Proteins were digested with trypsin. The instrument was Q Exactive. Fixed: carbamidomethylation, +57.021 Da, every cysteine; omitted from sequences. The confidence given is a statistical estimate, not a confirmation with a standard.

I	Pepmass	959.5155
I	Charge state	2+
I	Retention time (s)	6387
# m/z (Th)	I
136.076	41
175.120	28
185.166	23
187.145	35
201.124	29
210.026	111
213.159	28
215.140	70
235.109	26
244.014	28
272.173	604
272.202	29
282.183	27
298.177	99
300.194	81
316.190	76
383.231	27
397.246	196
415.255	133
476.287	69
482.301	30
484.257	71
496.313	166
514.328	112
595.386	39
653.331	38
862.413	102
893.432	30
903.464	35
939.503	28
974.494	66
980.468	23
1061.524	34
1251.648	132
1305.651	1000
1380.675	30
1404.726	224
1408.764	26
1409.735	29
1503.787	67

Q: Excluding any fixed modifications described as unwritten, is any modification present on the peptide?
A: No.

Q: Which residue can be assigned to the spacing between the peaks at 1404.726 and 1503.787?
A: That is a gap of 99.061, so it matches valine (V) (residue mass 99.068).

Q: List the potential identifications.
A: TITVVVPFSAGGPTDTVTR (0.99)

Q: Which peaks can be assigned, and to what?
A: y1 175.120 | a2 187.145 | int TV 201.124 | b2 215.140 | int FS 235.109 | int TVV-H2O 282.183 | b3-H2O 298.177 | int TVV 300.194 | b3 316.190 | b4-H2O 397.246 | b4 415.255 | y4 476.287 | b5-H2O 496.313 | b5 514.328 | b6-H2O 595.386 | y13++ 653.331 | y9 903.464 | y10 974.494 | y11 1061.524 | y13 1305.651 | y14 1404.726 | y15 1503.787

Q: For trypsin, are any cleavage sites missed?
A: No.